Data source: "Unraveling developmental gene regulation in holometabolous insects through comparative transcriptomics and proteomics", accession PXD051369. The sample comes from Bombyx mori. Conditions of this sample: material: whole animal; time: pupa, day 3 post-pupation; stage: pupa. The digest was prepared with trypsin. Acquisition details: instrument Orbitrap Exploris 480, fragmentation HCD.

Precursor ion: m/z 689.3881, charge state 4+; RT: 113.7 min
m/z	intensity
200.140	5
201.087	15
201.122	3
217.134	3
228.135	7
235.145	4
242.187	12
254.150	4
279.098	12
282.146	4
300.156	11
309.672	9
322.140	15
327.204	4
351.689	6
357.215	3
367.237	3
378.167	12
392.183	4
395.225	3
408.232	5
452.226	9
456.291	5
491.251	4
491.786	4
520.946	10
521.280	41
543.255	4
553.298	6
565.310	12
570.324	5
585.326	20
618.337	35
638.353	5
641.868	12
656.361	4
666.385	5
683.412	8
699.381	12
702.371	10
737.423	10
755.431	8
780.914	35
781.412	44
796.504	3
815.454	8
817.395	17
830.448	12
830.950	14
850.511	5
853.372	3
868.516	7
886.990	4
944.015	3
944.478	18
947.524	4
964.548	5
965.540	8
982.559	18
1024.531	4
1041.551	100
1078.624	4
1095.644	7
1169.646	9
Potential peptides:
* EAVIKDVLNLVYDIKPELHINYR 99%
Theoretical neutral mass: 2753.5116 Da | Backbone bonds with an ion: 16 of 22 | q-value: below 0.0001 | Protein: V-type proton ATPase subunit G (692985, Q2F5J4) | Position in protein: 93-115 | Protein's organism: Bombyx mori
Peak assignments:
mz,ion
200.14,int(LN-CO)
201.09,b(2)
228.14,int(LN)
242.19,int(IK)
279.10,int(YD)
282.15,b(3)-H2O
300.16,b(3)
327.20,int(VLN)
351.69,y(5) 2+
357.22,int(IKD)
378.17,int(VYD)
392.18,int(YDI)
408.23,y(6) 2+
452.23,y(3)
491.25,int(LVYD)
491.79,b(9) 2+
520.95,y(12) 3+
521.28,y(8) 2+
565.31,y(4)
585.33,y(9) 2+
638.35,b(6)-H2O
641.87,y(10) 2+
656.36,b(6)
699.38,y(11) 2+
702.37,y(5)
737.42,b(7)-H2O
755.43,b(7)
780.91,y(12) 2+
781.41,y(12) 2+ M+1
815.45,y(6)
830.45,y(13) 2+
830.95,y(13) 2+ M+1
850.51,b(8)-H2O
868.52,b(8)
886.99,y(14) 2+
944.02,y(15) 2+
964.55,b(9)-H2O
965.54,b(9)-NH3
982.56,b(9)
1024.53,y(8)-NH3
1041.55,y(8)
1078.62,b(10)-NH3
1095.64,b(10)
1169.65,y(9)